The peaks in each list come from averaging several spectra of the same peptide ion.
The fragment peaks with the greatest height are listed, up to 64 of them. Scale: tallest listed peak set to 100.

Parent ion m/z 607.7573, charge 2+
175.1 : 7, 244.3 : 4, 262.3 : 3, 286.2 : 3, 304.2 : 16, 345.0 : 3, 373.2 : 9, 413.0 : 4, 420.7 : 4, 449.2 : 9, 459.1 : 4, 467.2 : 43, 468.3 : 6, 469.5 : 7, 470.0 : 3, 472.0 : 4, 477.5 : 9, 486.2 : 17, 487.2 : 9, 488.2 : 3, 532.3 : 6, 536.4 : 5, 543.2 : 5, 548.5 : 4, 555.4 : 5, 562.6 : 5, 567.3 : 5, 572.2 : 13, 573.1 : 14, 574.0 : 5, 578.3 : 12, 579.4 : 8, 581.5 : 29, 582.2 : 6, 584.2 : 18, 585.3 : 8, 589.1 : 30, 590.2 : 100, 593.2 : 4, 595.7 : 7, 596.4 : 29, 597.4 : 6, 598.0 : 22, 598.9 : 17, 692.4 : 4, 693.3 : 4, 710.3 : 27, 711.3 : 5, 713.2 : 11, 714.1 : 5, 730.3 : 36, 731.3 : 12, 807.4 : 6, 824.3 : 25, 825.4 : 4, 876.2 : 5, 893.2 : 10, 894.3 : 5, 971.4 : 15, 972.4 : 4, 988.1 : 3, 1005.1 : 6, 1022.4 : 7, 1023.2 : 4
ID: ENFNNEYER, almost certain
Calculated mass: 1213.5000 Da | Organism: Schizosaccharomyces pombe
Identified fragments: 467.2 -> y3 | 730.3 -> b6-H2O | 596.4 -> y4 | 710.3 -> y5 | 824.3 -> y6 | 486.2 -> y7^2 | 304.2 -> y2 | 971.4 -> y7 | 578.3 -> y4-H2O | 731.3 -> b6-H2O isotope | 373.2 -> b3-H2O | 449.2 -> y3-H2O | 1022.4 -> b8-H2O | 175.1 -> y1 | 597.4 -> y4 isotope | 468.3 -> y3 isotope | 807.4 -> y6-NH3 | 711.3 -> y5 isotope | 543.2 -> y8^2 | 825.4 -> y6 isotope | 972.4 -> y7 isotope | 286.2 -> y2-H2O

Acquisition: Material from Schizosaccharomyces pombe was analysed. Peptides were fragmented with CID. Expect fragment mass errors of up to 0.5 m/z.